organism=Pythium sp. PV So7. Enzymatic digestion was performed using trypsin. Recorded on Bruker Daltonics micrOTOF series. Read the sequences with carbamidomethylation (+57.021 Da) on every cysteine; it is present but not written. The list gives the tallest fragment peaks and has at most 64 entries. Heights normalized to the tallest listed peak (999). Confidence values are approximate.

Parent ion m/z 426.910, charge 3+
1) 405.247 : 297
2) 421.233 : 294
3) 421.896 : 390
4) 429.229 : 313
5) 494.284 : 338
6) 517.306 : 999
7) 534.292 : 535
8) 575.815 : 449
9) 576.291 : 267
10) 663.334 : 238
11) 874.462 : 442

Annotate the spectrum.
{"405.247": "b3", "421.233": "precursor-NH3+++", "429.229": "y7-NH3++", "494.284": "y8++", "517.306": "y4", "534.292": "b4", "575.815": "y9++", "663.334": "b5", "874.462": "y7"}

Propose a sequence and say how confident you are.
KYIEEVNKQK
Posterior probability: 99%

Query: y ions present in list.
y4, y7, y8 and y9.

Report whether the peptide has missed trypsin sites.
2; cleavage was missed after K1 and K8.

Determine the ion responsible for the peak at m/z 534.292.
m/z 534.292 corresponds to b4, i.e. the first 4 residues (KYIE), charge 1+.

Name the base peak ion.
Ion y4 is the peak at m/z 517.306: the last 4 residues (NKQK), charge 1+.